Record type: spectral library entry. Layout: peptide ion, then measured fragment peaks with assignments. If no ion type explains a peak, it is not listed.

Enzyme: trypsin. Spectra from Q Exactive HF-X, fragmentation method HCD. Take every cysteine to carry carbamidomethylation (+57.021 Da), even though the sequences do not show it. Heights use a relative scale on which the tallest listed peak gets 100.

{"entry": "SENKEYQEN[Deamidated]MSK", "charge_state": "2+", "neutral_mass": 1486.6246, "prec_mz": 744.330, "peaks": [[129.104, 80, "y1-H2O"], [147.115, 65, "y1"], [189.089, 59, "a2"], [216.140, 23, "y2-H2O"], [217.086, 58, "b2"], [234.147, 94, "y2"], [243.148, 39, "int. NK"], [365.190, 100, "y3"], [480.222, 30, "y4"], [588.272, 58, "b5"], [609.257, 32, "y5"], [636.288, 65, "y10 2+"], [735.826, 56, "p-NH3 2+"], [900.386, 92, "y7"], [1029.431, 92, "y8"], [1157.520, 28, "y9"], [1271.566, 31, "y10"]]}
Match confidence: 99%